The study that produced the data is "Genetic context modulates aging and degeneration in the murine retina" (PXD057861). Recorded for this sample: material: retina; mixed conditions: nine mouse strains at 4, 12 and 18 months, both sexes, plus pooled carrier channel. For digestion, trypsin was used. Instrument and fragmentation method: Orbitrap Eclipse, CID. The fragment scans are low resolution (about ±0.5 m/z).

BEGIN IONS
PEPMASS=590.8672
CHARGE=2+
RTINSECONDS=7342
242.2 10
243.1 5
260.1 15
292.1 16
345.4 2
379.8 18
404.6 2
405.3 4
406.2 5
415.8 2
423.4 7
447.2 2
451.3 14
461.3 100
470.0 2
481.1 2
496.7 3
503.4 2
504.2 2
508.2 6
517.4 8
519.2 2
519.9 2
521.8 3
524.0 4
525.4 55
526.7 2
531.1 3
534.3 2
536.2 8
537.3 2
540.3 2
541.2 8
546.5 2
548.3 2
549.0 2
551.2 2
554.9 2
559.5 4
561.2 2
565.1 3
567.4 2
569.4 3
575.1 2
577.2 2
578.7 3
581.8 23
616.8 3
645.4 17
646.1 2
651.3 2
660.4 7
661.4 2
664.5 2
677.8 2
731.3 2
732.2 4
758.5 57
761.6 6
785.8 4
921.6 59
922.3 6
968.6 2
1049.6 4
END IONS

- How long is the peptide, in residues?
  7 amino acid residues.

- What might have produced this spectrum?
  (tmtpro)-VLQLYQI [99%]

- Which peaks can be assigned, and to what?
  y2-H2O (242.2), y2 (260.1), y3-NH3 (406.2), b2 (517.4), y4 (536.2), y4 isotope (537.3), precursor-H2O++ (581.8), b3 (645.4), y5 (664.5), b4 (758.5), b5 (921.6), b6 (1049.6)